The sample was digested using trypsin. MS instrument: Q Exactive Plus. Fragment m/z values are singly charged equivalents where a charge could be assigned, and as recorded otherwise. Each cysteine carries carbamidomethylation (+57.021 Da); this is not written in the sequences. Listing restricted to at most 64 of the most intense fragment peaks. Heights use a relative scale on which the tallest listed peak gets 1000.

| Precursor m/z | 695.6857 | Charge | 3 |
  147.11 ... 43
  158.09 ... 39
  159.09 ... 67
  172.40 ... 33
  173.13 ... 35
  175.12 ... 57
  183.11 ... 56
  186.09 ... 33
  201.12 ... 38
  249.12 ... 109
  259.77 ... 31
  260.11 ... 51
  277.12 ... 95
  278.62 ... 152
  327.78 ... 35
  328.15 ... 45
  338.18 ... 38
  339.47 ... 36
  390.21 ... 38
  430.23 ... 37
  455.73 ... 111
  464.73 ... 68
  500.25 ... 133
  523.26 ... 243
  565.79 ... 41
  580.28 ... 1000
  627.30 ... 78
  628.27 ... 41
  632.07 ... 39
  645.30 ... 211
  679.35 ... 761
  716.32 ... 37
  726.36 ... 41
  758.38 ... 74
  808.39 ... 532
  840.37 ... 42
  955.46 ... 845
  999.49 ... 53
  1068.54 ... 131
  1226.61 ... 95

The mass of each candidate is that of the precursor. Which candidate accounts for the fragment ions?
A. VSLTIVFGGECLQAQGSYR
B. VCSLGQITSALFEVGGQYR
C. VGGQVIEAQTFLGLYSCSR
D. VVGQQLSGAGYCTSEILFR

B

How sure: 99%
Assigned peaks:
158.09	y1-NH3
173.13	SL-CO internal
175.12	y1
183.11	SL-H2O internal
186.09	GQ internal
201.12	SL internal
249.12	FE-CO internal
260.11	b2
277.12	FE internal
338.18	y2
430.23	QITS internal
523.26	y4
580.28	y5
628.27	b6-NH3
645.30	b6
679.35	y6
758.38	b7
808.39	y7
955.46	y8
999.49	b10-H2O
1068.54	y9
1226.61	y11